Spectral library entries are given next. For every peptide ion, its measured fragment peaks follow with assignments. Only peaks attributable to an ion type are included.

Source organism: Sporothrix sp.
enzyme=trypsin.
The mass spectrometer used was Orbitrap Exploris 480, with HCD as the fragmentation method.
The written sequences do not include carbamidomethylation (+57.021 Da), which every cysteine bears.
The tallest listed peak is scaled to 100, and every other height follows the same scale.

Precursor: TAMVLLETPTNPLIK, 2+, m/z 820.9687
- 129.102 (92) "y1-H2O"
- 130.086 (33) "y1-NH3"
- 145.098 (23) "a2"
- 147.113 (57) "y1"
- 155.082 (25) "b2-H2O"
- 173.092 (62) "b2"
- 304.131 (100) "b3"
- 375.207 (25) "a4"
- 403.200 (60) "b4"
- 470.334 (66) "y4"
- 516.283 (26) "b5"
- 782.480 (90) "y7"
- 883.531 (71) "y8"
- 994.547 (21) "y9-H2O"
- 1012.569 (93) "y9"
- 1125.655 (84) "y10"
- 1238.740 (64) "y11"
Chance of being right: 0.99

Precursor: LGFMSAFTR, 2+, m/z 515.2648
- 120.081 (100) "immonium F"
- 143.118 (3) "a2"
- 171.113 (7) "b2"
- 175.119 (11) "y1"
- 259.142 (3) "y2-NH3"
- 318.181 (6) "b3"
- 423.238 (3) "y3"
- 494.273 (6) "y4"
- 581.304 (26) "y5"
- 712.347 (18) "y6"
- 859.413 (4) "y7"
- 916.436 (19) "y8"
Chance of being right: 0.99

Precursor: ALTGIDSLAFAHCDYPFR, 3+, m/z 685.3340
- 120.081 (21) "immonium F"
- 131.082 (4) "int(TG-CO)"
- 136.076 (3) "immonium Y"
- 143.118 (9) "int(GI-CO)"
- 157.134 (100) "a2"
- 159.076 (7) "int(TG)"
- 171.113 (5) "int(GI)"
- 173.128 (5) "int(SL-CO)"
- 175.119 (13) "y1"
- 185.128 (40) "b2"
- 187.144 (3) "int(LT-CO)"
- 197.129 (3) "int(LT-H2O)"
- 201.123 (8) "int(SL)"
- 203.067 (4) "int(DS)"
- 209.103 (4) "int(AH)"
- 215.140 (5) "int(LT)"
- 217.134 (5) "int(PF-CO)"
- 219.114 (3) "int(AF)"
- 229.119 (6) "int(ID)"
- 245.130 (7) "int(PF)"
- 254.149 (7) "int(LTG-H2O)"
- 272.161 (11) "int(LTG)"
- 286.140 (5) "int(GID)"
- 286.177 (7) "b3"
- 298.139 (11) "int(IDS-H2O)"
- 316.151 (10) "int(IDS)"
- 325.188 (9) "b4-H2O"
- 343.198 (5) "b4"
- 356.171 (2) "int(FAH)"
- 373.171 (4) "int(GIDS)"
- 387.187 (16) "int(TGID)"
- 402.214 (4) "y3-NH3"
- 413.123 (2) "int(HCD)"
- 419.239 (15) "y3"
- 497.713 (15) "y7^2"
- 533.230 (8) "y8^2"
- 582.304 (45) "y4"
- 606.767 (11) "y9^2"
- 640.335 (4) "b7-H2O"
- 642.288 (16) "y10^2"
- 697.330 (8) "y5"
- 698.824 (5) "y11^2"
- 742.343 (14) "y12^2"
- 790.855 (2) "y13-H2O^2"
- 791.358 (3) "y13-H2O^2 M+1"
- 799.857 (25) "y13^2"
- 857.357 (28) "y6"
- 884.909 (9) "y15^2"
- 926.429 (3) "y16-H2O^2"
- 935.430 (11) "y16^2"
- 994.420 (34) "y7"
- 1065.457 (37) "y8"
- 1212.526 (32) "y9"
- 1283.566 (28) "y10"
- 1396.636 (5) "y11"
- 1483.687 (4) "y12"
- 1598.707 (5) "y13"
Chance of being right: 0.99

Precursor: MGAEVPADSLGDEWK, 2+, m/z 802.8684
- 129.066 (7) "int(GA)"
- 129.104 (1) "y1-H2O"
- 130.088 (1) "y1-NH3"
- 147.114 (2) "y1"
- 159.094 (2) "immonium W"
- 161.076 (2) "a2"
- 189.069 (17) "b2"
- 201.087 (10) "int(AE)"
- 229.119 (4) "int(EV)"
- 232.113 (1) "a3"
- 258.109 (18) "int(GAE)"
- 260.107 (26) "b3"
- 284.124 (5) "int(PAD)"
- 300.156 (7) "int(AEV)"
- 333.192 (5) "y2"
- 357.178 (14) "int(GAEV)"
- 361.154 (10) "a4"
- 371.143 (6) "b4-H2O"
- 389.149 (37) "b4"
- 460.224 (13) "a5"
- 462.237 (3) "y3"
- 470.206 (1) "b5-H2O"
- 484.239 (2) "int(PADSL)"
- 488.218 (5) "b5"
- 502.216 (1) "y9-NH3^2"
- 541.263 (1) "int(PADSLG)"
- 559.261 (8) "y10^2"
- 577.268 (3) "y4"
- 634.283 (10) "y5"
- 747.372 (4) "y6"
- 834.398 (10) "y7"
- 949.425 (8) "y8"
- 1020.461 (5) "y9"
- 1099.507 (7) "y10-H2O"
- 1117.516 (100) "y10"
- 1216.585 (8) "y11"
- 1345.640 (1) "y12"
- 1473.684 (1) "y14"
Chance of being right: 0.99